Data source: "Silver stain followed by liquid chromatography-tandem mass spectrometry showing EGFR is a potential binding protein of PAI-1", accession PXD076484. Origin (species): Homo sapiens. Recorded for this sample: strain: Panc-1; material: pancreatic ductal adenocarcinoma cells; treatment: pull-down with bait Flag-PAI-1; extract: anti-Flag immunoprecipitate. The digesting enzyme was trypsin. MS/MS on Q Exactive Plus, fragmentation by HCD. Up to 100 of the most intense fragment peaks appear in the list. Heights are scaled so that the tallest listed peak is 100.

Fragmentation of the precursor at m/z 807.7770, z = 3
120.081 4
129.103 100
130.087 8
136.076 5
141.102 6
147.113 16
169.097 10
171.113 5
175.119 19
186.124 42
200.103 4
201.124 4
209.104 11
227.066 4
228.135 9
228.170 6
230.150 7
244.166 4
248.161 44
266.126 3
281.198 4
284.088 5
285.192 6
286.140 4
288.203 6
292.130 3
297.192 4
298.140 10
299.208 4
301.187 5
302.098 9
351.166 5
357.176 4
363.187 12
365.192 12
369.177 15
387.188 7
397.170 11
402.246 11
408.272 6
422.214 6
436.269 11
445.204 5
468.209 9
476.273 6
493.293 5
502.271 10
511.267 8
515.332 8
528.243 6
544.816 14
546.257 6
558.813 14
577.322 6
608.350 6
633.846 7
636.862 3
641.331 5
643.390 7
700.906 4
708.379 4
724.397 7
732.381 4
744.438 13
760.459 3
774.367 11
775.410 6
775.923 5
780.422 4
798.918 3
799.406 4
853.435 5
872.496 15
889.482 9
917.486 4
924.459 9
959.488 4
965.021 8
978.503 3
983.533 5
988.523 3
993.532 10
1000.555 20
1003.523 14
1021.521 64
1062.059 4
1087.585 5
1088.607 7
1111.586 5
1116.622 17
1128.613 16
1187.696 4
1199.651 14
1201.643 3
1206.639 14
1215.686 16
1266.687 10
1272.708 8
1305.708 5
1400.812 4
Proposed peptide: VKAHGPGLEGGLVGKPAEFTIDTK
Confidence in the match: near certain, 99%
Also possible: n/a
PTMs: none; Calculated mass: 2420.3064 Da; Matched intensity: 56%; Bonds covered: 19 of 23; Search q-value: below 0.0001; Protein match: Filamin-B (FLNB, O75369); Observed mass: 2420.309 Da
Marked peaks: 120.081 (immonium F), 129.103 (y1-H2O), 130.087 (y1-NH3), 141.102 (b3-H2O²⁺), 147.113 (y1), 228.135 (int(GGL)), 228.170 (b2), 230.150 (y2-H2O), 248.161 (y2), 266.126 (int(AHG)), 281.198 (b3-H2O), 285.192 (int(VGK)), 297.192 (int(KPA)), 298.140 (int(PAE)), 299.208 (b3), 357.176 (int(GLEG)), 363.187 (y3), 408.272 (a4), 436.269 (b4), 476.273 (y4), 493.293 (b5), 502.271 (b11²⁺), 511.267 (y9²⁺), 546.257 (int(PAEFT)), 558.813 (b12²⁺), 577.322 (y5), 608.350 (b13²⁺), 636.862 (b14²⁺), 700.906 (b15²⁺), 708.379 (y21³⁺), 724.397 (y6), 760.459 (b8), 853.435 (y7), 889.482 (b9), 924.459 (y8), 965.021 (y19²⁺), 993.532 (y20²⁺), 1003.523 (b11), 1021.521 (y9), 1062.059 (y21²⁺), 1087.585 (b22²⁺), 1116.622 (b12), 1187.696 (a13), 1206.639 (y11), 1215.686 (b13), 1272.708 (b14), 1305.708 (y12), 1400.812 (b15)
Probably mixed in: EDGLAQQQTQLNLR (2+), giving 175.119 (y1), 288.203 (y2), 302.098 (b3), 402.246 (y3), 515.332 (y4), 643.390 (y5), 744.438 (y6), 872.496 (y7), 1000.555 (y8), 1128.613 (y9), 1199.651 (y10)